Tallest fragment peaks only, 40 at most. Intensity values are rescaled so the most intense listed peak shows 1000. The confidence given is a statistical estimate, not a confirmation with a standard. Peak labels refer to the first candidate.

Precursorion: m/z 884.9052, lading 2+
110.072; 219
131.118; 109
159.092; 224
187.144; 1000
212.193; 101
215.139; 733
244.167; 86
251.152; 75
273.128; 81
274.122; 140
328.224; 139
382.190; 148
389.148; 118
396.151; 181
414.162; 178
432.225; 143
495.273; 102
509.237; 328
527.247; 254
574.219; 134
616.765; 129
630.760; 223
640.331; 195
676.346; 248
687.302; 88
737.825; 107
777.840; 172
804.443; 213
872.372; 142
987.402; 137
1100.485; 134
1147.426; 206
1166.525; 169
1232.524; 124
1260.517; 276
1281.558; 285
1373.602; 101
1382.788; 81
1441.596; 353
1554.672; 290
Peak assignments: a2 at 187.14 | b2 at 215.14 | y11 at 1441.60 | y12 at 1554.67 | y10 at 1281.56 | y5 at 676.35 | immonium H at 110.07 | y6 at 804.44 | y12(2+) at 777.84 | y9 at 1166.53 | internal-PFH at 382.19 | y3 at 432.23 | internal-LC(cam) at 274.12 | b3 at 328.22 | internal-LC(cam)D at 389.15 | b12(2+) at 737.83 | internal-PFHI at 495.27 | internal-HI at 251.15
Possible sequences:
1. TILC(cam)DSC(cam)DKPFHIY, 0.99
Modifications: carbamidomethylation on C4 and carbamidomethylation on C7 | Elemental formula: C78H117N19O24S2 | Calculated mass: 1767.7960 Da | Error: -0.1 ppm | Intensity explained: 57% | Bonds covered: 8 of 13 | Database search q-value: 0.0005 | Protein: Histone demethylase JHD2 (JHD2, P47156) | Location: 250-263 | Neutral mass: 1767.796 Da

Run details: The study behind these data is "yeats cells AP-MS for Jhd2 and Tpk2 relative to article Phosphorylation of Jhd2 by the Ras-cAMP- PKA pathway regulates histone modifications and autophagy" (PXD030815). The sample originates from Saccharomyces cerevisiae. Conditions of this sample: material: affinity-purified protein complexes from cell lysate; medium: YPD rich medium; time: grown to OD600 1.0; extract: anti-FLAG or IgG bead affinity purification, on-bead trypsin digest. The protein sample was treated with trypsin for digestion. Measured on Q Exactive HF (HCD).